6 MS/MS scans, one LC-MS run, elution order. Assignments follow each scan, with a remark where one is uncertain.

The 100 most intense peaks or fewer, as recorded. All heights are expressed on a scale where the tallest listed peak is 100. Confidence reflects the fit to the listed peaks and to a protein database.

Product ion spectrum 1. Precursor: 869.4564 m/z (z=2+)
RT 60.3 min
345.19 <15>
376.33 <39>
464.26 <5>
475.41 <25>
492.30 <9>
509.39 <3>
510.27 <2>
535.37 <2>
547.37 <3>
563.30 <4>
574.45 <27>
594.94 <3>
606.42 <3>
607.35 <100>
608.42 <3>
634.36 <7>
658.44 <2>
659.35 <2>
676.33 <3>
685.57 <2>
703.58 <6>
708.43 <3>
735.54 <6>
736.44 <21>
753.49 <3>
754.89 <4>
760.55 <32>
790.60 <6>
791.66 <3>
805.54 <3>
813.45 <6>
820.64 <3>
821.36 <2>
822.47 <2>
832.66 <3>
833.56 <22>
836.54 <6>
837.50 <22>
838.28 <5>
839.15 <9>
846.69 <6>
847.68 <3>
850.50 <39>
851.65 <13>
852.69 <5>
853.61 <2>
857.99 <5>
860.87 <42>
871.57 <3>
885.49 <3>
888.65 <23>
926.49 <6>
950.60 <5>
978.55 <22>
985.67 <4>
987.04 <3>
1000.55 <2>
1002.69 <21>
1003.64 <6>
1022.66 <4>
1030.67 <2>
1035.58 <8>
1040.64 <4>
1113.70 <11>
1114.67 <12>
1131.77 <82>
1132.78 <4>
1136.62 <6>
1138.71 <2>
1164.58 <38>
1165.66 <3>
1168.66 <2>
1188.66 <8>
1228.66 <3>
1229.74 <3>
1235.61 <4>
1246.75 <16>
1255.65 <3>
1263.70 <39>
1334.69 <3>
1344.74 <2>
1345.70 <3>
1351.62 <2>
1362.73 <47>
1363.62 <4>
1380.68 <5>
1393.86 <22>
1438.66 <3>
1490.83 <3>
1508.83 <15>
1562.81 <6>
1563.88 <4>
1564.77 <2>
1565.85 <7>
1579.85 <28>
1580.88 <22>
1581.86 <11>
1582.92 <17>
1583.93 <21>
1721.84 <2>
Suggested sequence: (tmt)-DFDQN(deam)QGEVVK(tmt) (70%) / (tmt)-DFDQ(deam)NQGEVVK(tmt) (30%)
The doubt is over which residue is modified.
Peak labels (top candidate): b1 = 345.19, y1 = 376.33, a2 = 464.26, y2 = 475.41, b2 = 492.30, y3 = 574.45, b3 = 607.35, b3 M+1 = 608.42, y4-H2O = 685.57, y4 = 703.58, b4 = 735.54, y5 = 760.55, a5 = 822.47, b5-NH3 = 833.56, b5 = 850.50, b5 M+1 = 851.65, precursor-H2O^2 = 860.87, y6-NH3 = 871.57, y6 = 888.65, b6 = 978.55, y7-H2O = 985.67, b7 = 1035.58, y8-H2O = 1113.70, y8-NH3 = 1114.67, y8 = 1131.77, y8 M+1 = 1132.78, a8 = 1136.62, b8 = 1164.58, b8 M+1 = 1165.66, y9-H2O = 1228.66, y9 = 1246.75, b9 = 1263.70, a10 = 1334.69, b10-H2O = 1344.74, b10-NH3 = 1345.70, b10 = 1362.73, b10 M+1 = 1363.62, y10 = 1393.86

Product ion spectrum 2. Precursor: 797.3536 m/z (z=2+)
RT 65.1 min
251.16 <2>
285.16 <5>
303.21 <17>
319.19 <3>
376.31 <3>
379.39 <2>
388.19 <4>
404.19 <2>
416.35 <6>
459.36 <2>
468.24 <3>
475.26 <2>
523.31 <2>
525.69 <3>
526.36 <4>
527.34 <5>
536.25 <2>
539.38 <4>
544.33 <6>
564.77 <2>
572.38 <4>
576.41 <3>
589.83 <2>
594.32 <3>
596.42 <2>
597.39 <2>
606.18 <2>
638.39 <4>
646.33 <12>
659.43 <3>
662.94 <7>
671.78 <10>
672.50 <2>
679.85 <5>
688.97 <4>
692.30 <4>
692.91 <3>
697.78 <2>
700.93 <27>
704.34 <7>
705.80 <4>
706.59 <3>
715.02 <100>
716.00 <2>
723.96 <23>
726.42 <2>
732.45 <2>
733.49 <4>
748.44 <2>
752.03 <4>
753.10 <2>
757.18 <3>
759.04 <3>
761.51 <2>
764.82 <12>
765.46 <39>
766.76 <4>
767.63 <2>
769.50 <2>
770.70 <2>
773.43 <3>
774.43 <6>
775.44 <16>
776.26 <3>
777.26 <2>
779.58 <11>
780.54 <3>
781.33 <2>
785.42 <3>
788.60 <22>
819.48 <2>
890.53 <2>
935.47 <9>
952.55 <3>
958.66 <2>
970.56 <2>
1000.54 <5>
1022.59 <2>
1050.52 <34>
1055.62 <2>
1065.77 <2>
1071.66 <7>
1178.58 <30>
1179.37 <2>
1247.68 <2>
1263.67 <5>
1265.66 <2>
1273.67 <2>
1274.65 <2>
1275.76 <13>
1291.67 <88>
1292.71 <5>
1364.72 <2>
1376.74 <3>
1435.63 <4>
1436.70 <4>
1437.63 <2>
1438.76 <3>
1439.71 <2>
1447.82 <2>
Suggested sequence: (tmt)-GEC(cam)QAC(cam)DQLHF (99%)
Peak labels: y2-H2O = 285.16, y2 = 303.21, y4-H2O = 526.36, y4-NH3 = 527.34, y4 = 544.33, b3 = 576.41, y5 = 659.43, b4 = 704.34, b10^2 = 715.02, b5 = 775.44, b5 M+1 = 776.26, precursor-H2O^2 = 788.60, y6 = 819.48, y7 = 890.53, b6 = 935.47, y8-H2O = 1000.54, b7 = 1050.52, y9 = 1178.58, a9 = 1263.67, b9-H2O = 1273.67, b9-NH3 = 1274.65, b9 = 1291.67, b9 M+1 = 1292.71

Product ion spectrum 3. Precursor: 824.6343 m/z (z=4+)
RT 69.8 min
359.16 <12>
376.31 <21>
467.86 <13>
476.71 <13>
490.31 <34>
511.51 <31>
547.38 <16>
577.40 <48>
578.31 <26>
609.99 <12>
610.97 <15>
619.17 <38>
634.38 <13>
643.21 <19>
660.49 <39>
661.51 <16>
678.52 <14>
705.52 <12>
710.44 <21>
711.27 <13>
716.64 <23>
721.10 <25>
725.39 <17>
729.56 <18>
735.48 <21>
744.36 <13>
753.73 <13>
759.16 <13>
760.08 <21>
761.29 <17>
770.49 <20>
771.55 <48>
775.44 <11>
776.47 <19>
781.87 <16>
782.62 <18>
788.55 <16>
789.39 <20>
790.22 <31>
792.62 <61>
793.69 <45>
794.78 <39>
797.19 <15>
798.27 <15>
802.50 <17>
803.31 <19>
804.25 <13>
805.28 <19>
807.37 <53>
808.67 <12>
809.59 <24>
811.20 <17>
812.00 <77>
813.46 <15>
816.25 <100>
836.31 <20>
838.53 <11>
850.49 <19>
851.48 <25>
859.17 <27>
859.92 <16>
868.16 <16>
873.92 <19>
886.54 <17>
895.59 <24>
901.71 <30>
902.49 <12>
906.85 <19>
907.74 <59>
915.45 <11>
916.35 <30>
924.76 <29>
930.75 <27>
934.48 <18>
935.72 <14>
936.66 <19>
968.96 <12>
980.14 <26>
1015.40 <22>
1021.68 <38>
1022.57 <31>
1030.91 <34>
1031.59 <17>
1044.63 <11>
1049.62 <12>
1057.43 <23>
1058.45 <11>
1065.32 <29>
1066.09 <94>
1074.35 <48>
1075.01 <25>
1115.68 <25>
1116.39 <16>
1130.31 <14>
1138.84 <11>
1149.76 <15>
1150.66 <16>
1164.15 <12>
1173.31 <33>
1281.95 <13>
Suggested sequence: (tmt)-ADMLC(cam)NSQSN(deam)DILQHQGSNC(cam)GGTSNK(tmt) (35%) / (tmt)-ADMLC(cam)N(deam)SQSNDILQHQGSNC(cam)GGTSNK(tmt) (35%) / (tmt)-ADMLC(cam)NSQ(deam)SNDILQHQGSNC(cam)GGTSNK(tmt) (20%)
The doubt is over which residue is modified.
Peak labels (top candidate): y1 = 376.31, y2 = 490.31, b3 = 547.38, y3 = 577.40, b4 = 660.49, b4 M+1 = 661.51, y4 = 678.52, y5 = 735.48, y6 = 792.62, y13^2 or b5-H2O = 802.50, y14^2 = 859.17, y15^2 = 915.45, b6 = 934.48, b7 = 1021.68, b7 M+1 = 1022.57, y17^2 = 1030.91, y18^2 = 1074.35, b18^2 = 1115.68

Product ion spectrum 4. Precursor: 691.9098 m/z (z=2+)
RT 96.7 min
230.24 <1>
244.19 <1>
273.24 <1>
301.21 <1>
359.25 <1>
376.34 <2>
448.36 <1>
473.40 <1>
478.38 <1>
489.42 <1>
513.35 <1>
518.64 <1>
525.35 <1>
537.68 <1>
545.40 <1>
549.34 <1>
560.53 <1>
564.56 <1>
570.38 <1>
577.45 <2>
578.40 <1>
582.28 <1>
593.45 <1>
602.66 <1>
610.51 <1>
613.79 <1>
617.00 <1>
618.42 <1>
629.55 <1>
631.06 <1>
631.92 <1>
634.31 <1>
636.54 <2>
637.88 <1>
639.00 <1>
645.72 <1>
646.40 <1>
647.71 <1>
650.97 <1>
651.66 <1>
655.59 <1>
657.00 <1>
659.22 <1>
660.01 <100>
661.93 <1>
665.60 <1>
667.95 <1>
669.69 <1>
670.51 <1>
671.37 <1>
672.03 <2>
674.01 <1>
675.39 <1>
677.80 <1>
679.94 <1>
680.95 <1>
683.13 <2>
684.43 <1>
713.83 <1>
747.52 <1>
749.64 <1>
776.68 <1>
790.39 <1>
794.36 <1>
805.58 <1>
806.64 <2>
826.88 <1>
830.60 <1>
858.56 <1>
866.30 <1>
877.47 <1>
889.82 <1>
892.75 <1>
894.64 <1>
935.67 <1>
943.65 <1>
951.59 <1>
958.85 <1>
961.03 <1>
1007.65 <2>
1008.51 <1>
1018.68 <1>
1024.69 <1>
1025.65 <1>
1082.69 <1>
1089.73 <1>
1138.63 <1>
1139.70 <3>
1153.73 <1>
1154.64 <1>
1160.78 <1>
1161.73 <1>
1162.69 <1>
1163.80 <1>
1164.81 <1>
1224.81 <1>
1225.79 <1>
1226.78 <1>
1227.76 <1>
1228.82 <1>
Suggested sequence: (tmt)-M(ox)EALGFLK(tmt) (75%) / (tmt)-AMVSEFLK(tmt) (10%) / anything else (15%)
The fragments do not clearly separate these candidates.
Peak labels (top candidate): y1 = 376.34, precursor-H2O^2 = 683.13, y5 = 806.64

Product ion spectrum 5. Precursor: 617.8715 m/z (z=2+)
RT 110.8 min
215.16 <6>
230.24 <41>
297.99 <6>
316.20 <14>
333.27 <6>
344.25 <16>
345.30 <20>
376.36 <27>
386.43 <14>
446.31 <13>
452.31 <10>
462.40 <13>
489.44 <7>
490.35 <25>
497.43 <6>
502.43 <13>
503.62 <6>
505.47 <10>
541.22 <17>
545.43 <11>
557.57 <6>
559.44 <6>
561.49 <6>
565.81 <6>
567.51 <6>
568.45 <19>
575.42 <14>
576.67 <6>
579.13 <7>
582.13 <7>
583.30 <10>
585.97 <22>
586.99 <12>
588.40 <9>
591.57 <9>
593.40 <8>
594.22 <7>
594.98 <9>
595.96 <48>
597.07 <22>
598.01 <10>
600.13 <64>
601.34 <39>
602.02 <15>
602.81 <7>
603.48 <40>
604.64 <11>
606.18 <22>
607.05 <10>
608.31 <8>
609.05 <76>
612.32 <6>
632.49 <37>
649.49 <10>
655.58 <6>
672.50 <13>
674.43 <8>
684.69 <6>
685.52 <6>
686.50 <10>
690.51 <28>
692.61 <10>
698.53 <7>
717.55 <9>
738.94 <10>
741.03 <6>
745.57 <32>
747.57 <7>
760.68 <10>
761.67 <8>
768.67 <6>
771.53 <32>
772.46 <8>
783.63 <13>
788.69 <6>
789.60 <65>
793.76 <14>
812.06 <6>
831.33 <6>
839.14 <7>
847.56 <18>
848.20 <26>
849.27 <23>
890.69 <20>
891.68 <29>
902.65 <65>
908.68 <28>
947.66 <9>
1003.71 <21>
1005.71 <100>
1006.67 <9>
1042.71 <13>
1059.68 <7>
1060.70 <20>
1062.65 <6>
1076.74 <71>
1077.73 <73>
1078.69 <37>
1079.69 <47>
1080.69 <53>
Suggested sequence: (tmt)-PYLSVITGR (99%)
Peak labels: y2-NH3 = 215.16, y3 = 333.27, y4 = 446.31, a2 = 462.40, b2 = 490.35, y5 = 545.43, a3 = 575.42, b3 = 603.48, b3 M+1 = 604.64, precursor-H2O^2 = 609.05, y6 = 632.49, b4-H2O = 672.50, b4 = 690.51, y7 = 745.57, b5-H2O = 771.53, b5-H2O M+1 = 772.46, b5 = 789.60, b6 = 902.65, y8 = 908.68, b7 = 1003.71, b8-H2O = 1042.71, b8 = 1060.70

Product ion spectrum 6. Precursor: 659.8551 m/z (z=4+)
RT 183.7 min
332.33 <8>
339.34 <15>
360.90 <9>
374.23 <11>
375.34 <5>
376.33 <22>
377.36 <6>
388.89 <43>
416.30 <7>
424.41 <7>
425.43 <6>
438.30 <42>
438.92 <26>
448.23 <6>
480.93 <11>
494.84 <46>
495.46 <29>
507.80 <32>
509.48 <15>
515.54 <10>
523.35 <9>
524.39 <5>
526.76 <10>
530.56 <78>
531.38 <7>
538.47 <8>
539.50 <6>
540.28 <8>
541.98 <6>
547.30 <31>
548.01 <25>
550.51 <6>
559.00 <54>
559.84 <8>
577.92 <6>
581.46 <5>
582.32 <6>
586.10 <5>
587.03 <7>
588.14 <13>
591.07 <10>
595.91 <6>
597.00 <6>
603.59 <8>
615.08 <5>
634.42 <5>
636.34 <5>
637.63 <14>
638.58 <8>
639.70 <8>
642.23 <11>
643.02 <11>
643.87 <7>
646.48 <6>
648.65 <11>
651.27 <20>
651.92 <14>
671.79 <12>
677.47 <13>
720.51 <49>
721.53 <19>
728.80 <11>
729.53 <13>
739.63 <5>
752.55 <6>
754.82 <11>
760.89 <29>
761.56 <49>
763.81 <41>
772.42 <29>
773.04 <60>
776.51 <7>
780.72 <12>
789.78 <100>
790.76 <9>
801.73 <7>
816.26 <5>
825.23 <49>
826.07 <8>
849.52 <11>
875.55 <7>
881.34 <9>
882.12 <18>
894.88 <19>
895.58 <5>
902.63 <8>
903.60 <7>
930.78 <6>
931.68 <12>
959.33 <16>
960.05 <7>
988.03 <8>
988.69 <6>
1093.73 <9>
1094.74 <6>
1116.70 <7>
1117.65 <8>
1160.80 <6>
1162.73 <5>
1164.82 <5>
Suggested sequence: (tmt)-YFHVVIAGPQDSPFEGGT(-h2o)FK(tmt) (85%) / anything else (15%)
Peak labels: y4^2 = 332.33, b3^2 = 339.34, y5^2 = 360.90, y1 = 376.33, y1 M+1 = 377.36, b4^2 = 388.89, b5^2 = 438.30, b6^2 = 494.84, y2 = 523.35, b7^2 = 530.56, b2 = 540.28, y8^2 = 547.30, b8^2 = 559.00, y10^2 = 648.65, b3 = 677.47, y5 = 720.51, y5 M+1 = 721.53, b11^2 = 728.80, y12^2 = 760.89, b12^2 = 772.42, b4 = 776.51, y13^2 = 789.78, y14^2 = 825.23, y6 = 849.52, b5 = 875.55, y15^2 = 881.34, b14^2 = 894.88, b15^2 = 959.33, b6 = 988.69, y8 = 1093.73, y8 M+1 = 1094.74, b8 = 1116.70

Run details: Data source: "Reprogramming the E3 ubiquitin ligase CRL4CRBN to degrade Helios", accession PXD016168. Species: Homo sapiens. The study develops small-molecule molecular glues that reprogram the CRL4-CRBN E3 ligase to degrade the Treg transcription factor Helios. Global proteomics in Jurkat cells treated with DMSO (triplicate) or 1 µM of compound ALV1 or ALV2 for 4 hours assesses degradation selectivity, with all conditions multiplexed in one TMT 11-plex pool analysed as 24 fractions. Sample details: run type: fraction series; strain: Jurkat; material: cells; health: T-cell acute lymphoblastic leukemia cell line; time: 4 hours; tmt channels: vehicle (DMSO) x3, ALV1 1 µM, ALV2 1 µM; fraction: 18. Digestion protease: trypsin. Recorded with CID fragmentation (instrument: Orbitrap Fusion Lumos). Fragments were measured at unit resolution, so match them within 0.5 m/z.